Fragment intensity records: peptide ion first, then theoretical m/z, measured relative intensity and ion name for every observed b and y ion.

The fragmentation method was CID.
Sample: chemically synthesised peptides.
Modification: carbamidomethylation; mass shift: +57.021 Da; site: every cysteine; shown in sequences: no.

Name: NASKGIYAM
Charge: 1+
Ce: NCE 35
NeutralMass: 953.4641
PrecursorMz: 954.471
mz: [273.119, 384.159, 401.214, 458.236, 497.243, 554.264, 571.320, 682.359, 734.383, 769.391, 805.420, 840.428]
intensity: [1, 1, 2, 16, 4, 7, 65, 26, 64, 45, 100, 6]
label: ["b_3", "y_3", "b_4", "b_5", "y_4", "y_5", "b_6", "y_6", "b_7", "y_7", "b_8", "y_8"]

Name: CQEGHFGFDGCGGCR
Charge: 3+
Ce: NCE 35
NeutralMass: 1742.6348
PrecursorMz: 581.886
mz: [168.078, 175.119, 225.100, 289.096, 305.115, 333.626, 335.150, 380.148, 391.139, 392.171, 408.658, 418.139, 449.193, 464.674, 475.161, 482.193, 493.184, 539.706, 566.719, 568.217, 609.223, 612.219, 635.248, 648.232, 663.759, 666.245, 676.743, 705.254, 728.280, 759.288, 781.272, 785.269, 792.309, 816.309, 928.340, 963.378, 985.361, 1078.405, 1132.430, 1135.426]
intensity: [1, 9, 4, 18, 19, 9, 7, 11, 14, 20, 15, 16, 76, 14, 12, 21, 19, 73, 65, 27, 21, 33, 27, 66, 64, 64, 8, 7, 100, 17, 40, 24, 17, 16, 12, 18, 20, 4, 6, 3]
label: ["y_2^2+", "y_1", "y_4^2+", "b_2", "y_5^2+", "y_6^2+", "y_2", "b_6^2+", "y_7^2+", "y_3", "b_7^2+", "b_3", "y_4", "y_8^2+", "b_4", "b_8^2+", "y_9^2+", "b_9^2+", "y_10^2+", "b_10^2+", "y_5", "b_5", "y_11^2+", "b_11^2+", "y_12^2+", "y_6", "b_12^2+", "b_13^2+", "y_13^2+", "b_6", "y_7", "b_14^2+", "y_14^2+", "b_7", "y_8", "b_8", "y_9", "b_9", "y_10", "b_10"]

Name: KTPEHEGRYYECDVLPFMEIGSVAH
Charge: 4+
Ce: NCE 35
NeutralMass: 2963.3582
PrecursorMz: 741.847
mz: [227.114, 228.626, 230.150, 235.622, 241.454, 292.164, 297.156, 326.182, 327.203, 356.685, 390.188, 413.214, 421.204, 422.205, 456.245, 464.218, 468.238, 470.236, 517.561, 544.266, 555.904, 583.320, 588.926, 593.304, 600.808, 626.621, 631.302, 712.362, 722.347, 748.347, 751.675, 775.838, 779.368, 787.871, 791.361, 794.689, 833.352, 843.403, 851.391, 852.392, 880.402, 882.886, 912.412, 913.424, 935.469, 939.428, 987.954, 990.471, 1015.455, 1061.489, 1087.524, 1093.506, 1098.533, 1127.009, 1186.538, 1191.530, 1200.608, 1261.596, 1276.583, 1299.677, 1319.589, 1320.099, 1369.633, 1414.703]
intensity: [2, 1, 1, 1, 1, 2, 1, 4, 1, 2, 1, 12, 1, 1, 1, 1, 1, 50, 2, 52, 7, 20, 9, 1, 6, 30, 4, 21, 8, 1, 3, 1, 1, 4, 3, 52, 44, 12, 63, 22, 16, 43, 2, 8, 3, 100, 2, 4, 2, 20, 17, 1, 1, 8, 1, 30, 1, 1, 1, 1, 1, 1, 1, 1]
label: ["y_2", "b_4^2+", "b_2", "y_5^2+", "b_6^3+", "y_6^2+", "b_5^2+", "y_3", "b_3", "y_7^2+", "b_7^2+", "y_4", "b_10^3+", "y_8^2+", "b_4", "b_11^3+", "b_8^2+", "y_5", "b_12^3+", "y_10^2+", "b_13^3+", "y_6", "b_14^3+", "b_5", "y_11^2+", "b_15^3+", "b_10^2+", "y_7", "b_6", "y_19^3+", "b_18^3+", "b_12^2+", "b_7", "y_14^2+", "y_20^3+", "b_19^3+", "b_13^2+", "y_8", "b_21^3+", "y_15^2+", "b_22^3+", "b_14^2+", "y_23^3+", "b_23^3+", "b_8", "b_15^2+", "b_16^2+", "y_9", "y_17^2+", "b_17^2+", "y_10", "y_18^2+", "b_9", "b_18^2+", "y_20^2+", "b_19^2+", "y_11", "b_10", "b_21^2+", "y_12", "y_22^2+", "b_22^2+", "b_23^2+", "y_13"]

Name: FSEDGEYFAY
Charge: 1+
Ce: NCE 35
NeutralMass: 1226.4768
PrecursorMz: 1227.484
mz: [364.150, 400.187, 479.177, 536.199, 563.250, 665.241, 692.293, 749.314, 828.305, 864.341, 975.373, 993.384, 1046.410, 1080.416]
intensity: [1, 1, 5, 2, 4, 14, 1, 6, 32, 7, 57, 7, 100, 2]
label: ["b_3", "y_3", "b_4", "b_5", "y_4", "b_6", "y_5", "y_6", "b_7", "y_7", "b_8", "y_8", "b_9", "y_9"]

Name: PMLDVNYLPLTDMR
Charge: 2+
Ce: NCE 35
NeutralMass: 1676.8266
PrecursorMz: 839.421
mz: [306.159, 342.185, 421.186, 423.231, 457.212, 522.234, 556.280, 611.318, 635.318, 670.323, 725.374, 732.371, 833.386, 845.455, 946.470, 1008.518, 1043.523, 1122.561, 1156.607, 1221.630, 1257.655, 1336.657, 1372.682, 1449.741, 1503.722, 1580.781]
intensity: [14, 5, 2, 1, 21, 4, 12, 1, 3, 7, 4, 100, 2, 30, 21, 21, 2, 42, 4, 13, 2, 11, 11, 10, 1, 1]
label: ["y_2", "b_3", "y_3", "y_7^2+", "b_4", "y_4", "b_5", "y_10^2+", "y_5", "b_6", "y_12^2+", "y_6", "b_7", "y_7", "b_8", "y_8", "b_9", "y_9", "b_10", "y_10", "b_11", "y_11", "b_12", "y_12", "b_13", "y_13"]

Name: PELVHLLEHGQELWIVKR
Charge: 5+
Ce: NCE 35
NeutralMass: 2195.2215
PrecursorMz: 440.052
mz: [152.111, 172.460, 175.119, 201.645, 227.103, 234.487, 258.187, 272.181, 288.661, 303.214, 315.196, 340.187, 345.203, 351.227, 356.866, 357.882, 375.873, 376.889, 401.745, 402.282, 407.769, 422.575, 461.574, 465.589, 466.266, 472.290, 499.268, 503.284, 515.366, 534.795, 536.319, 561.295, 563.306, 564.830, 576.314, 586.665, 598.989, 619.688, 627.336, 633.359, 657.383, 674.711, 689.398, 691.857, 697.881, 700.397, 701.446, 748.399, 754.423, 802.482, 810.965, 814.530, 841.438, 897.981, 931.525, 943.572, 1068.584, 1071.631, 1125.605, 1128.652]
intensity: [2, 1, 16, 8, 24, 2, 15, 3, 50, 29, 4, 26, 17, 19, 34, 13, 9, 11, 9, 100, 24, 66, 37, 20, 21, 21, 20, 65, 50, 36, 14, 25, 10, 61, 26, 37, 2, 12, 6, 23, 1, 1, 6, 38, 13, 1, 16, 54, 5, 1, 2, 3, 10, 1, 3, 2, 1, 1, 1, 1]
label: ["y_2^2+", "y_4^3+", "y_1", "y_3^2+", "b_2", "y_5^3+", "y_4^2+", "y_6^3+", "b_5^2+", "y_2", "y_7^3+", "b_3", "b_6^2+", "y_5^2+", "b_9^3+", "y_8^3+", "b_10^3+", "y_9^3+", "b_7^2+", "y_3", "y_6^2+", "y_10^3+", "b_12^3+", "y_11^3+", "b_8^2+", "y_7^2+", "b_13^3+", "y_12^3+", "y_4", "b_9^2+", "y_8^2+", "b_14^3+", "b_10^2+", "y_9^2+", "b_5", "y_14^3+", "b_15^3+", "y_15^3+", "b_11^2+", "y_10^2+", "y_16^3+", "b_17^3+", "b_6", "b_12^2+", "y_11^2+", "y_17^3+", "y_5", "b_13^2+", "y_12^2+", "b_7", "y_13^2+", "y_6", "b_14^2+", "b_15^2+", "b_8", "y_7", "b_9", "y_8", "b_10", "y_9"]

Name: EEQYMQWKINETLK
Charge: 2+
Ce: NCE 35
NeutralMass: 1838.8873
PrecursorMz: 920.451
mz: [260.197, 361.245, 387.151, 423.258, 490.287, 516.298, 550.214, 562.247, 580.327, 604.330, 645.847, 675.811, 681.255, 717.414, 727.379, 740.332, 791.408, 809.313, 845.509, 847.398, 855.930, 995.393, 1031.588, 1123.488, 1159.647, 1236.572, 1290.688, 1350.615, 1453.751, 1479.657, 1580.705, 1581.809, 1693.789, 1710.852]
intensity: [2, 15, 11, 6, 9, 1, 11, 1, 2, 43, 9, 1, 15, 58, 28, 2, 41, 14, 77, 11, 17, 27, 100, 5, 61, 28, 62, 9, 26, 13, 5, 4, 8, 1]
label: ["y_2", "y_3", "b_3", "y_7^2+", "y_4", "y_8^2+", "b_4", "b_8^2+", "y_9^2+", "y_5", "y_10^2+", "b_10^2+", "b_5", "y_6", "y_11^2+", "b_11^2+", "y_12^2+", "b_6", "y_7", "b_13^2+", "y_13^2+", "b_7", "y_8", "b_8", "y_9", "b_9", "y_10", "b_10", "y_11", "b_11", "b_12", "y_12", "b_13", "y_13"]

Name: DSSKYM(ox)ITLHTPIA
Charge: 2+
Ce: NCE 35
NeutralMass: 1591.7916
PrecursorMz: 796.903
mz: [290.098, 300.192, 401.239, 418.193, 421.192, 433.261, 528.258, 538.298, 581.257, 588.310, 596.787, 647.311, 651.382, 652.358, 695.837, 695.874, 728.292, 739.390, 752.379, 752.430, 841.376, 865.514, 942.424, 1012.550, 1055.508, 1175.613, 1192.567, 1293.614, 1303.708, 1390.667, 1390.740]
intensity: [1, 7, 3, 1, 1, 1, 1, 5, 5, 2, 3, 11, 8, 4, 31, 31, 7, 10, 100, 100, 7, 3, 2, 4, 6, 7, 6, 25, 1, 3, 3]
label: ["b_3", "y_3", "y_4", "b_4", "b_7^2+", "y_8^2+", "b_9^2+", "y_5", "b_5", "y_10^2+", "b_10^2+", "b_11^2+", "y_6", "y_11^2+", "b_12^2+", "y_12^2+", "b_6", "y_13^2+", "b_13^2+", "y_7", "b_7", "y_8", "b_8", "y_9", "b_9", "y_10", "b_10", "b_11", "y_11", "b_12", "y_12"]

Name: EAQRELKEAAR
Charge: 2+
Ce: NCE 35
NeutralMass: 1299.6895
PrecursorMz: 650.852
mz: [201.087, 246.156, 317.193, 329.146, 344.211, 364.190, 428.238, 446.236, 485.247, 486.783, 492.759, 528.278, 550.812, 563.796, 574.331, 586.331, 614.289, 687.415, 727.373, 816.457, 855.468, 984.511, 1055.548, 1100.617, 1126.585]
intensity: [1, 1, 53, 2, 1, 1, 4, 14, 15, 11, 4, 2, 12, 3, 14, 100, 14, 24, 12, 27, 21, 33, 4, 1, 26]
label: ["b_2", "y_2", "y_3", "b_3", "y_6^2+", "b_6^2+", "b_7^2+", "y_4", "b_4", "y_8^2+", "b_8^2+", "b_9^2+", "y_9^2+", "b_10^2+", "y_5", "y_10^2+", "b_5", "y_6", "b_6", "y_7", "b_7", "b_8", "b_9", "y_9", "b_10"]

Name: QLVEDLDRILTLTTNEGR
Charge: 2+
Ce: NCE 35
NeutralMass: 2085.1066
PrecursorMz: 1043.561
mz: [341.218, 361.183, 470.261, 475.226, 559.314, 576.274, 585.288, 598.338, 637.365, 677.321, 694.878, 698.372, 705.404, 751.420, 790.405, 806.451, 808.934, 813.399, 863.473, 873.455, 891.453, 927.994, 956.505, 969.500, 979.531, 1004.537, 1082.584, 1117.621, 1195.668, 1273.722, 1296.716, 1388.749, 1409.800, 1501.833, 1510.848, 1611.895, 1616.860, 1725.938, 1844.971, 1854.981, 1912.002, 1958.055]
intensity: [2, 5, 1, 1, 2, 6, 4, 3, 55, 14, 4, 4, 2, 100, 7, 2, 35, 21, 5, 5, 16, 9, 7, 10, 22, 30, 3, 16, 5, 21, 2, 1, 5, 3, 4, 2, 1, 1, 2, 4, 2, 1]
label: ["b_3", "y_3", "b_4", "y_4", "y_10^2+", "y_5", "b_5", "b_10^2+", "y_11^2+", "y_6", "y_12^2+", "b_6", "b_12^2+", "y_13^2+", "y_7", "b_14^2+", "y_14^2+", "b_7", "b_15^2+", "y_15^2+", "y_8", "b_16^2+", "b_17^2+", "b_8", "y_17^2+", "y_9", "b_9", "y_10", "b_10", "y_11", "b_11", "y_12", "b_12", "y_13", "b_13", "b_14", "y_14", "b_15", "y_16", "b_16", "b_17", "y_17"]

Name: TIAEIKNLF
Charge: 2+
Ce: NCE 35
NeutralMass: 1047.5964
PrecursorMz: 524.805
mz: [166.086, 215.139, 261.158, 279.170, 286.176, 382.221, 385.724, 393.213, 415.219, 417.740, 442.266, 474.282, 521.308, 528.303, 634.392, 656.398, 763.435, 770.441, 834.472, 883.525, 947.556]
intensity: [10, 30, 1, 3, 6, 1, 1, 2, 12, 5, 10, 1, 1, 1, 19, 2, 13, 8, 100, 33, 1]
label: ["y_1", "b_2", "y_4^2+", "y_2", "b_3", "y_6^2+", "b_7^2+", "y_3", "b_4", "y_7^2+", "b_8^2+", "y_8^2+", "y_4", "b_5", "y_5", "b_6", "y_6", "b_7", "y_7", "b_8", "y_8"]